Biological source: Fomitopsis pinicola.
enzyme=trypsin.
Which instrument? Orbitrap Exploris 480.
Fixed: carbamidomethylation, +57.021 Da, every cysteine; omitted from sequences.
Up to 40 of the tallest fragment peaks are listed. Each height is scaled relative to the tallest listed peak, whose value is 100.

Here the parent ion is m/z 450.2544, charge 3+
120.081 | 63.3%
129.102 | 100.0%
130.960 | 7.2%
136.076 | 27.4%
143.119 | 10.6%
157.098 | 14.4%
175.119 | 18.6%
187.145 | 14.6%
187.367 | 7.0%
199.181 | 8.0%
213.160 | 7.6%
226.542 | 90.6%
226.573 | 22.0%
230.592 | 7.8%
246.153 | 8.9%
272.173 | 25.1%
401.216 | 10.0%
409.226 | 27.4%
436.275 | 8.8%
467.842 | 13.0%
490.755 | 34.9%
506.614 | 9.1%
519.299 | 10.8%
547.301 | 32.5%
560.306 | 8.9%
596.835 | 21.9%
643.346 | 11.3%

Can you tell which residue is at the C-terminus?
R = arginine.

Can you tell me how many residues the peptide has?
11 residues long.

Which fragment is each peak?
- 175.119: y1 +R
- 409.226: y6^2
- 490.755: y7^2 +Y
- 547.301: y8^2 +L
- 596.835: y9^2 +V
- 157.098: b2 +GV
- 129.102: a2
- 213.160: internal VL
- 120.081: imm F
- 136.076: imm Y

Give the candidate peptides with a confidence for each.
GVVLYPFQNRR
Conf.: almost certain, 99%